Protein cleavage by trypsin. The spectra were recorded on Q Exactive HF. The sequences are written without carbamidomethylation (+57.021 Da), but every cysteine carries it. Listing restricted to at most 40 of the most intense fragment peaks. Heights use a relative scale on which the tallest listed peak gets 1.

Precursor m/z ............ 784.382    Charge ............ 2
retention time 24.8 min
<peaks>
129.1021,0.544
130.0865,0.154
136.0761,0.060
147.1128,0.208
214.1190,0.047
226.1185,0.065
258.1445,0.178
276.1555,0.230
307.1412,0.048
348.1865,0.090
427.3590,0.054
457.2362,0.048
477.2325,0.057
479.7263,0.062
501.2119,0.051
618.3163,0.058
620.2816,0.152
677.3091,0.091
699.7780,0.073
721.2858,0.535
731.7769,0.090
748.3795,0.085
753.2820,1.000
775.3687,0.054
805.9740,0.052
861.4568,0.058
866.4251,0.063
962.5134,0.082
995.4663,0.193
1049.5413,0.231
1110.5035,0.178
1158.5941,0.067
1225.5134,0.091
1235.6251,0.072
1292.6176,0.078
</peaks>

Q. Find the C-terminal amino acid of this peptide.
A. Lysine, symbol K.

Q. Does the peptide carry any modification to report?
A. Yes. What should be reported: deamidation on Q13.

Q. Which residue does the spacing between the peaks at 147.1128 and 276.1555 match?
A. The spacing of 129.0427 matches glutamine (Q) with deamidation, whose residue mass is 129.0426.

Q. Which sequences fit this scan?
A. STGSWSTLKTQDQ[Deamidated]K
Reliability: 99%

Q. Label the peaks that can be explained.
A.
y1-H2O+	129.1021
y1-NH3+	130.0865
y1+	147.1128
y2-H2O+	258.1445
y2+	276.1555
b5-H2O+	501.2119
y10++	618.3163
y5+	620.2816
y6+	748.3795
prec-H2O++	775.3687
y7+	861.4568
y8+	962.5134
b10+	1049.5413
y10+	1235.6251
b12+	1292.6176

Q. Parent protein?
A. Complement factor B (CFB, P00751), residues 78 to 91.

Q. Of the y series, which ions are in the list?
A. y1, y2, y5, y6, y7, y8 and y10.

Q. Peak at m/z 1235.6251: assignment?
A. m/z 1235.6251 = y10+; the last 10 residues (WSTLKTQDQK), charge 1+.